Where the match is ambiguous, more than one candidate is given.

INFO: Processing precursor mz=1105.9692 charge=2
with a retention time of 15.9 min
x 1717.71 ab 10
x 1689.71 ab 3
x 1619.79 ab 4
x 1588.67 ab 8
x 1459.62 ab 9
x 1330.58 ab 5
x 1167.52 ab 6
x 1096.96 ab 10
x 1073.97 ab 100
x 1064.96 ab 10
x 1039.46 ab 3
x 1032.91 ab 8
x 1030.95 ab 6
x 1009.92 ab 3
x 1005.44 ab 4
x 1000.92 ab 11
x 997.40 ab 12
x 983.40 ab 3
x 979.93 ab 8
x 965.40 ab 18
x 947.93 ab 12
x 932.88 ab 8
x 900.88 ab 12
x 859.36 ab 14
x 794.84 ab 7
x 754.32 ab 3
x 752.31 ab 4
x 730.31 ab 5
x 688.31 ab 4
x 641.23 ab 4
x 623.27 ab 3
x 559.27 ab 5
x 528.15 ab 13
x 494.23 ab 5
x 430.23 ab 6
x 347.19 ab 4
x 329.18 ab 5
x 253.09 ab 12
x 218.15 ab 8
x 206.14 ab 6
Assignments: 218.15 y_2; 347.19 y_3; 494.23 y_4; 623.27 y_5; 752.31 y_6; 979.93 y_15^2; 253.09 b_2; 528.15 b_4; 641.23 b_5; 754.32 b_6; 1039.46 b_8; 1167.52 b_9; 1330.58 b_10; 1459.62 b_11; 730.31 b_11^2; 1588.67 b_12; 794.84 b_12^2; 1717.71 b_13; 859.36 b_13^2; 932.88 b_14^2; 997.40 b_15^2; 1032.91 b_16^2; 329.18 y_3-18; 430.23 y_4-64; 559.27 y_5-64; 688.31 y_6-64; 1619.79 y_13-64; 947.93 y_15-64^2; 1689.71 a_13; 1073.97 prec-64^2; 1096.96 prec-18^2
Hits:
1) HDC(cam)DLLREQYEEEM(ox)EAK (prob. 0.99)
Modifications: carbamidomethylation on C3 and oxidation on M14; Error: -0.8 ppm; Intensity explained: 81%; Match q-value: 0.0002; Protein: Myosin-6 (Myh6, Q02566); Residues: 1340-1356

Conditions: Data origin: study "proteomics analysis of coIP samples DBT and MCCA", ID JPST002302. The specimen is from Mus musculus. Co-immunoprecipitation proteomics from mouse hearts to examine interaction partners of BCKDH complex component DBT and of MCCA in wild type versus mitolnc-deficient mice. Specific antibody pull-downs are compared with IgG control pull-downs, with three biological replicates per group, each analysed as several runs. Enzymatic digestion was performed using trypsin. Instrument = Q Exactive; fragmentation = HCD.